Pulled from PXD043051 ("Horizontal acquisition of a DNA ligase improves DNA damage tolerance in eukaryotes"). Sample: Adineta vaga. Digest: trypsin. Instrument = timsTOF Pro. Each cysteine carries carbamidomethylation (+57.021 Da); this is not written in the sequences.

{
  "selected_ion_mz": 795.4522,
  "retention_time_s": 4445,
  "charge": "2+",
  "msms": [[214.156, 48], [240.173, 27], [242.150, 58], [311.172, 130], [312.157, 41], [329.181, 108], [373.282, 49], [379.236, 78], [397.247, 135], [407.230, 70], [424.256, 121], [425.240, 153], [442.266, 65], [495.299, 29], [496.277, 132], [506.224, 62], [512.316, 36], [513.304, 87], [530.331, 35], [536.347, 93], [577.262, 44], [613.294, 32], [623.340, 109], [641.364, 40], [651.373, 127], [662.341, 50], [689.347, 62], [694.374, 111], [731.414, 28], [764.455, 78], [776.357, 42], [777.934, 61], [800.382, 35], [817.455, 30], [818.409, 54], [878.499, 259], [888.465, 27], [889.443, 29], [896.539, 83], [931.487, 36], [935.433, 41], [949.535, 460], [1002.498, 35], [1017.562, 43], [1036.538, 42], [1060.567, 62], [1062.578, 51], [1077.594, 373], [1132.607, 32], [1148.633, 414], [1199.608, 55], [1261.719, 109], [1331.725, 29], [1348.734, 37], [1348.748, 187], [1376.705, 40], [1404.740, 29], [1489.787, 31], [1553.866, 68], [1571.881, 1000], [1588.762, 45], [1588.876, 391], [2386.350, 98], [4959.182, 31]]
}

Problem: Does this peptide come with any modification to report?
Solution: None.

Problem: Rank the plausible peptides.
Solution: QLSLAQANLDYIIK, probability 99%

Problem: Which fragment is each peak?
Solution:
y3	373.28
y4	536.35
y5	651.37
y6	764.46
y7	878.50
y8	949.54
y9	1077.59
y10	1148.63
y11	1261.72
y12	1348.75
y13(2+)	731.41
b2	242.15
b3	329.18
b4	442.27
b5	513.30
b6	641.36
y9-NH3	1060.57
y12-NH3	1331.73
b3-H2O	311.17
b3-NH3	312.16
b4-H2O	424.26
b4-NH3	425.24
b5-H2O	495.30
b5-NH3	496.28
b10-H2O	1036.54
b11-H2O	1199.61
a2	214.16
NLDY internal	506.22

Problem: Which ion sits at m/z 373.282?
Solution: That's y3 at m/z 373.282, in other words the last 3 residues (IIK), charge 1+.

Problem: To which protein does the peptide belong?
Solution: Uncharacterized protein (EDS130_LOCUS1496, A0A813NKD2, Adineta ricciae), residues 941 to 954; the same sequence is also encoded elsewhere (other genes: 10).

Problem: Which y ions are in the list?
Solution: y3, y4, y5, y6, y7, y8, y9, y10, y11, y12 and y13.